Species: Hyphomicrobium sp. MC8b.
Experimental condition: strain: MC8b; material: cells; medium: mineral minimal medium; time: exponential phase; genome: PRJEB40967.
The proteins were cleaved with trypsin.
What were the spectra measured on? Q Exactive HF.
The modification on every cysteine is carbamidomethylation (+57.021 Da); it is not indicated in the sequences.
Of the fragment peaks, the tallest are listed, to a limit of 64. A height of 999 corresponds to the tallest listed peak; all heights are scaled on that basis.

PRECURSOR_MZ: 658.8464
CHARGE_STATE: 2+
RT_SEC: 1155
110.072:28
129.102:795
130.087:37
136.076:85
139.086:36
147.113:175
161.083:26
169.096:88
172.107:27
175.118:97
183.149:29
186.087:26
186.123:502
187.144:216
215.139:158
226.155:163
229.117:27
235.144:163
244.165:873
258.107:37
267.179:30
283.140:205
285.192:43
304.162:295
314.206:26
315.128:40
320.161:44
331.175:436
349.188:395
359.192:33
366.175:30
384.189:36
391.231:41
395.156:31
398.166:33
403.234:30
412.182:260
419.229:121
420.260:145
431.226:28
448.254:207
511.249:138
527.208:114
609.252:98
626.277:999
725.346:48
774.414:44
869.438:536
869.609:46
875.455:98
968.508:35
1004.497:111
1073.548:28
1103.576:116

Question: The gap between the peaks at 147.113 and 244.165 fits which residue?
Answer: A gap of 97.052 fits proline (P), residue mass 97.053.

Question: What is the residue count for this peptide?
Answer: Number of residues: 12.

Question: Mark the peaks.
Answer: y1 147.113; y2 244.165; y3 359.192; y8 869.438; y9 968.508; b2 186.123; b3 349.188; b4 448.254; y1-H2O 129.102; y1-NH3 130.087; y2-H2O 226.155; b2-NH3 169.096; b3-H2O 331.175; b4-NH3 431.226; a4 420.260; GQ internal 186.087; EV internal 229.117; QE internal 258.107; PGQ internal 283.140; GQE internal 315.128; KYV internal 391.231; PGQE internal 412.182; PGQEV internal 511.249; PGQEVD internal 626.277; imm(Y) 136.076

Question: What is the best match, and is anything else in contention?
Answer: GKYVPGQEVDPK (prob. 99%)

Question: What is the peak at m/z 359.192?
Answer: Ion: y3. m/z: 359.192. Corresponds to the last 3 residues (DPK), charge 1+.